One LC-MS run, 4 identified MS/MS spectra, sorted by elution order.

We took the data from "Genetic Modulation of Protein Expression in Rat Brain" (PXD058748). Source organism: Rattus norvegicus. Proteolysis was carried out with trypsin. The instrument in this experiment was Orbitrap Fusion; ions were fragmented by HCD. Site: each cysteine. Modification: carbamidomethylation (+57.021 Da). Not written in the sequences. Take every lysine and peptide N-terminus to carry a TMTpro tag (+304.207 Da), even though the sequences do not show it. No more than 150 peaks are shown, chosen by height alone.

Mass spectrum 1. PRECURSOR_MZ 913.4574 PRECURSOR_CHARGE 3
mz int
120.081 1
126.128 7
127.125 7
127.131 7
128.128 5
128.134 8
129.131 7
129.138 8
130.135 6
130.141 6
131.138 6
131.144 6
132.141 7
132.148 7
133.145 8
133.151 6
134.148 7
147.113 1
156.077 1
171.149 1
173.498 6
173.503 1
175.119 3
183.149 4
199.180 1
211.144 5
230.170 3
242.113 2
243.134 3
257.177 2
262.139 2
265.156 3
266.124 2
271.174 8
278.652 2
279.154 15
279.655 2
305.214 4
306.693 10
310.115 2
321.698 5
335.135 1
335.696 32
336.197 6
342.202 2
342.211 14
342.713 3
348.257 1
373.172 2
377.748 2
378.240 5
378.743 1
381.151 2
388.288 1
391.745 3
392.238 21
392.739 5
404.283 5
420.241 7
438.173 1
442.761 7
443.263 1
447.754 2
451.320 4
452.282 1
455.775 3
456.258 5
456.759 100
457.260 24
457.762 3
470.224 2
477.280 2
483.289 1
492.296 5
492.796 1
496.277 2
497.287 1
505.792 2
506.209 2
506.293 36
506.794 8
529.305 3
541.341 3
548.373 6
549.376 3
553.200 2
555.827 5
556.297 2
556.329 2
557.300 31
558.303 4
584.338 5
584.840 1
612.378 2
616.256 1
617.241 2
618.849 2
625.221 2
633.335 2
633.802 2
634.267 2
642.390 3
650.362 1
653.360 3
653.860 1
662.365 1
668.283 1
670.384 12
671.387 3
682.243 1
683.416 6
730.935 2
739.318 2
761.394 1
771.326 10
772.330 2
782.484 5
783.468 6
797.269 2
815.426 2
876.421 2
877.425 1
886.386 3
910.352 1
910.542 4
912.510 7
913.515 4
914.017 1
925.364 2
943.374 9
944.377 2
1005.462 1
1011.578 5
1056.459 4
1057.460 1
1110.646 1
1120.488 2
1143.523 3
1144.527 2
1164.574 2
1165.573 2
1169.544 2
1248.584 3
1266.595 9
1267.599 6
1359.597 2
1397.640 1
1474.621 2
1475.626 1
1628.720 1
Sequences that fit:
- VHAAVQPGSLDSESGIFACAFDR | 0.90
Molecular formula: C113[13C]7H185N31[15N]2O38S
Calculated monoisotopic mass: 2737.3455 Da
Cleavages seen: 13 of 22
Measured neutral mass: 2737.350 Da
Order not shown by the fragments: P7-L10, S12-E13, S14-I16, C19-D22
Assignments: 175.119 is y1, 668.283 is y5, 739.318 is y6, 886.386 is y7, 1143.523 is y10, 1359.597 is y12, 1474.621 is y13, 404.283 is b1, 541.341 is b2, 271.174 is b2++, 612.378 is b3, 306.693 is b3++, 683.416 is b4, 342.211 is b4++, 782.484 is b5, 391.745 is b5++, 910.542 is b6, 455.775 is b6++, 120.081 is Imm-F, 305.214 is cleaved tag, 126.128 is reporter, 127.125 is reporter, 127.131 is reporter, 128.128 is reporter, 128.134 is reporter, 129.131 is reporter, 129.138 is reporter, 130.135 is reporter, 130.141 is reporter, 131.138 is reporter, 131.144 is reporter, 132.141 is reporter, 132.148 is reporter, 133.145 is reporter, 133.151 is reporter, 134.148 is reporter, 342.713 is b4++ isotope, 1144.527 is y10 isotope, 1475.626 is y13 isotope

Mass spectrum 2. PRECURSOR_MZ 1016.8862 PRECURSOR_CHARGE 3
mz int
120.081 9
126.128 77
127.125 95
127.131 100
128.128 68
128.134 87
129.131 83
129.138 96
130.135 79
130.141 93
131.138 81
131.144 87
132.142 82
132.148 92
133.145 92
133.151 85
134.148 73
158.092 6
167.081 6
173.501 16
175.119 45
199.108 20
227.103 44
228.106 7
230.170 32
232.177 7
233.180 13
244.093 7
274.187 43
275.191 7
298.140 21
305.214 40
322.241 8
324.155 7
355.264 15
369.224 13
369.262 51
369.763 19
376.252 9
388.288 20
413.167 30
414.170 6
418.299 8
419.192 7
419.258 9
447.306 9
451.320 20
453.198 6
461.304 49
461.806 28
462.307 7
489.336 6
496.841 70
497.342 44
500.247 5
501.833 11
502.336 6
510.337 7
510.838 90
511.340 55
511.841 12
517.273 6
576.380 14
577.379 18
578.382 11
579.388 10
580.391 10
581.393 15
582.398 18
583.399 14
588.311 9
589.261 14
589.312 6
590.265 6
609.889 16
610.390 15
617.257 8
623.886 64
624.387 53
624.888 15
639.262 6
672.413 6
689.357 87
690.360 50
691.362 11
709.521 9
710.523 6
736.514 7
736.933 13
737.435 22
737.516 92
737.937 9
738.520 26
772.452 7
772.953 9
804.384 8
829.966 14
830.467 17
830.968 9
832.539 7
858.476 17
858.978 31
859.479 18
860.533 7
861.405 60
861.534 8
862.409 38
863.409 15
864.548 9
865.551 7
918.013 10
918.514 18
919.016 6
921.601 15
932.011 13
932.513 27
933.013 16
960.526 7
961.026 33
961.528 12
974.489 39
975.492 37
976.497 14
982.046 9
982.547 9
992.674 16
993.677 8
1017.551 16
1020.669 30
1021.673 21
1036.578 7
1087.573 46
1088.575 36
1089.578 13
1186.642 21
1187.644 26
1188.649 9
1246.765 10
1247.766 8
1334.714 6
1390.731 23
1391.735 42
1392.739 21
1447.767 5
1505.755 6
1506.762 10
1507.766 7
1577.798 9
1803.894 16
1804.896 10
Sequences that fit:
- KPSVPEPEADGFVLLGDTANEVR | 0.99
Molecular formula: C123[13C]14H220N30[15N]4O43
Calculated monoisotopic mass: 3047.6425 Da
Cleavages seen: 19 of 22
Measured neutral mass: 3047.637 Da
Order not shown by the fragments: P2-S3, P5-E6, N20-E21
Assignments: 175.119 is y1, 274.187 is y2, 517.273 is y4, 588.311 is y5, 689.357 is y6, 804.384 is y7, 861.405 is y8, 974.489 is y9, 1087.573 is y10, 1186.642 is y11, 1390.731 is y13, 1505.755 is y14, 737.516 is b1, 369.262 is b1++, 921.601 is b3, 461.304 is b3++, 1020.669 is b4, 510.838 is b4++, 1246.765 is b6, 623.886 is b6++, 672.413 is b7++, 736.933 is b8++, 772.452 is b9++, 829.966 is b10++, 858.476 is b11++, 932.011 is b12++, 158.092 is y1-NH3, 500.247 is y4-NH3, 501.833 is b4-H2O++, 709.521 is a1, 992.674 is a4, 199.108 is int PE-CO, 227.103 is int PE, 244.093 is int NE, 298.140 is int PEA, 324.155 is int PEP, 413.167 is int PEAD, 419.192 is int DGFV, 453.198 is int PEPE, 617.257 is int PEADGF, 639.262 is int PEPEAD, 120.081 is Imm-F, 305.214 is cleaved tag, 126.128 is reporter, 127.125 is reporter, 127.131 is reporter, 128.128 is reporter, 128.134 is reporter, 129.131 is reporter, 129.138 is reporter, 130.135 is reporter, 130.141 is reporter, 131.138 is reporter, 131.144 is reporter, 132.142 is reporter, 132.148 is reporter, 133.145 is reporter, 133.151 is reporter, 134.148 is reporter, 228.106 is int PE isotope, 275.191 is y2 isotope, 369.763 is b1++ isotope, 414.170 is int PEAD isotope, 461.806 is b3++ isotope, 462.307 is b3++ 2nd isotope, 502.336 is b4-H2O++ isotope, 511.340 is b4++ isotope, 511.841 is b4++ 2nd isotope, 589.312 is y5 isotope, 624.387 is b6++ isotope, 624.888 is b6++ 2nd isotope, 690.360 is y6 isotope, 691.362 is y6 2nd isotope, 710.523 is a1 isotope, 738.520 is b1 isotope, 772.953 is b9++ isotope, 830.467 is b10++ isotope, 830.968 is b10++ 2nd isotope, 858.978 is b11++ isotope, 859.479 is b11++ 2nd isotope, 862.409 is y8 isotope, 863.409 is y8 2nd isotope, 932.513 is b12++ isotope, 933.013 is b12++ 2nd isotope, 975.492 is y9 isotope, 976.497 is y9 2nd isotope, 993.677 is a4 isotope, 1021.673 is b4 isotope, 1088.575 is y10 isotope, 1089.578 is y10 2nd isotope, 1187.644 is y11 isotope, 1188.649 is y11 2nd isotope, 1247.766 is b6 isotope, 1506.762 is y14 isotope, 1507.766 is y14 2nd isotope

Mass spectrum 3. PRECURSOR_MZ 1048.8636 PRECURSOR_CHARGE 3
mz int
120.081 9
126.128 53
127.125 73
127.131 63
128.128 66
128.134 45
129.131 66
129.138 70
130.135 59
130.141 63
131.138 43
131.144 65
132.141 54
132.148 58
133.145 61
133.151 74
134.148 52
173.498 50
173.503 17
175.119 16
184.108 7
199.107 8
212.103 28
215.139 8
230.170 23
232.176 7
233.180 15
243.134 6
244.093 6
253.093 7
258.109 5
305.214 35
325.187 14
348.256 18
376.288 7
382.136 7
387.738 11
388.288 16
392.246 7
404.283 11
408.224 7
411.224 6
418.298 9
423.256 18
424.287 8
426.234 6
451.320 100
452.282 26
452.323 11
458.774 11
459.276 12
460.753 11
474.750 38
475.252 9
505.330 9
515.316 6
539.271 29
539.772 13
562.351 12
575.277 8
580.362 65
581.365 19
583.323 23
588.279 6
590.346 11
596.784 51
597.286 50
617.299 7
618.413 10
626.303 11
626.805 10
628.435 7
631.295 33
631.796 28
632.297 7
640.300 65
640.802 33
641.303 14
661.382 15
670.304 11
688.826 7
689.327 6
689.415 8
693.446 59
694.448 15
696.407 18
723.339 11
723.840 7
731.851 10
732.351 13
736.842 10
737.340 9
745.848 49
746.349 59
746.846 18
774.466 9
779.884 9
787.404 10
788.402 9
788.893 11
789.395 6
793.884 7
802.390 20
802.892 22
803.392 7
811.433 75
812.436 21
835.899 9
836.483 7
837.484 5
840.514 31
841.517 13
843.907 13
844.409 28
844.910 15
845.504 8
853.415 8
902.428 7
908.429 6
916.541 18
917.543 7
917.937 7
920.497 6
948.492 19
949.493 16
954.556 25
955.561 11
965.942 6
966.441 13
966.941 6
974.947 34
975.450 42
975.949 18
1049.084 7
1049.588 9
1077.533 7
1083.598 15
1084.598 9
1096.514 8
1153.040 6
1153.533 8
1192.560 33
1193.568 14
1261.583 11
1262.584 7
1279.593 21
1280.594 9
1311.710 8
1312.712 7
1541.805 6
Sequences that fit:
- FMLDHEDSPNLTEDLENFLEK | 0.99
Molecular formula: C127[13C]14H216N28[15N]4O46S
Calculated monoisotopic mass: 3143.5618 Da
Cleavages seen: 19 of 20
Measured neutral mass: 3143.569 Da
Order not shown by the fragments: T12-E13
Assignments: 451.320 is y1, 580.362 is y2, 693.446 is y3, 840.514 is y4, 954.556 is y5, 1083.598 is y6, 1311.710 is y8, 1541.805 is y10, 452.282 is b1, 583.323 is b2, 696.407 is b3, 811.433 is b4, 948.492 is b5, 474.750 is b5++, 1077.533 is b6, 539.271 is b6++, 1192.560 is b7, 596.784 is b7++, 1279.593 is b8, 640.300 is b8++, 688.826 is b9++, 745.848 is b10++, 802.390 is b11++, 974.947 is b14++, 1153.040 is b17++, 562.351 is y2-H2O, 1261.583 is b8-H2O, 631.295 is b8-H2O++, 736.842 is b10-H2O++, 793.884 is b11-NH3++, 843.907 is b12-H2O++, 908.429 is b13-H2O++, 965.942 is b14-H2O++, 966.441 is b14-NH3++, 424.287 is a1, 920.497 is a5, 184.108 is int PN-CO, 212.103 is int PN, 215.139 is int LT, 243.134 is int LE, 244.093 is int EN, 253.093 is int DH, 325.187 is int PNL, 382.136 is int DHE, 426.234 is int PNLT, 670.304 is int PNLTED, 120.081 is Imm-F, 305.214 is cleaved tag, 126.128 is reporter, 127.125 is reporter, 127.131 is reporter, 128.128 is reporter, 128.134 is reporter, 129.131 is reporter, 129.138 is reporter, 130.135 is reporter, 130.141 is reporter, 131.138 is reporter, 131.144 is reporter, 132.141 is reporter, 132.148 is reporter, 133.145 is reporter, 133.151 is reporter, 134.148 is reporter, 452.323 is y1 isotope, 475.252 is b5++ isotope, 539.772 is b6++ isotope, 581.365 is y2 isotope, 597.286 is b7++ isotope, 631.796 is b8-H2O++ isotope, 632.297 is b8-H2O++ 2nd isotope, 640.802 is b8++ isotope, 641.303 is b8++ 2nd isotope, 689.327 is b9++ isotope, 694.448 is y3 isotope, 737.340 is b10-H2O++ isotope, 746.349 is b10++ isotope, 746.846 is b10++ 2nd isotope, 802.892 is b11++ isotope, 803.392 is b11++ 2nd isotope, 812.436 is b4 isotope, 841.517 is y4 isotope, 949.493 is b5 isotope, 955.561 is y5 isotope, 966.941 is b14-NH3++ isotope, 975.450 is b14++ isotope, 975.949 is b14++ 2nd isotope, 1084.598 is y6 isotope, 1153.533 is b17++ isotope, 1193.568 is b7 isotope, 1262.584 is b8-H2O isotope, 1280.594 is b8 isotope, 1312.712 is y8 isotope
Likely interfering peptide: VEQIAAIAQELNELDYHDAVNVNDR (3+, m/z 1048.54): 175.119 is y1, 617.299 is y5, 661.382 is b3, 774.466 is b4, 787.404 is y7, 845.504 is b5, 902.428 is y8, 916.541 is b6

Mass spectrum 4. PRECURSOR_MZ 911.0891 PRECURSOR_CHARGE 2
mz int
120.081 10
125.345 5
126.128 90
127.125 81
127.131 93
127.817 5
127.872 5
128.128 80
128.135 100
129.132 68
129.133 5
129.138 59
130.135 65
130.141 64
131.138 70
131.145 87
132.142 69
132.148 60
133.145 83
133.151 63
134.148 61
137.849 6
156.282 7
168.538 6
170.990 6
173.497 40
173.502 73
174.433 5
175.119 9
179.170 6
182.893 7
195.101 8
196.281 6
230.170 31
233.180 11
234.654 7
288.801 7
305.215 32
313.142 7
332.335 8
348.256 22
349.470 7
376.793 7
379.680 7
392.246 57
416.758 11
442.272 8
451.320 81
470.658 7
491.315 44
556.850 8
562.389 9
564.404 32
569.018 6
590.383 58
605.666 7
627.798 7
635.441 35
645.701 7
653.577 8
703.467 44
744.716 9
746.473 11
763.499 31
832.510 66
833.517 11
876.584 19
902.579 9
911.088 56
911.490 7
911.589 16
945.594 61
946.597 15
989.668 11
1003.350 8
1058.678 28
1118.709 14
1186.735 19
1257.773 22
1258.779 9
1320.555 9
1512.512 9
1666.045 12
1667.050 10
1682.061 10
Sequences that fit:
- SVVLELLQALK | 0.99
Molecular formula: C72[13C]14H151N15[15N]4O22
Calculated monoisotopic mass: 1820.1632 Da
Cleavages seen: 10 of 10
Measured neutral mass: 1820.164 Da
Order not shown by the fragments: none
Assignments: 451.320 is y1, 564.404 is y2, 635.441 is y3, 763.499 is y4, 876.584 is y5, 989.668 is y6, 1118.709 is y7, 392.246 is b1, 491.315 is b2, 590.383 is b3, 703.467 is b4, 832.510 is b5, 945.594 is b6, 1058.678 is b7, 1186.735 is b8, 1257.773 is b9, 746.473 is y4-NH3, 562.389 is a3, 902.579 is prec-NH3++, 911.088 is prec++, 305.215 is cleaved tag, 126.128 is reporter, 127.125 is reporter, 127.131 is reporter, 128.128 is reporter, 128.135 is reporter, 129.132 is reporter, 129.133 is reporter, 129.138 is reporter, 130.135 is reporter, 130.141 is reporter, 131.138 is reporter, 131.145 is reporter, 132.142 is reporter, 132.148 is reporter, 133.145 is reporter, 133.151 is reporter, 134.148 is reporter, 833.517 is b5 isotope, 911.589 is prec++ isotope, 946.597 is b6 isotope, 1258.779 is b9 isotope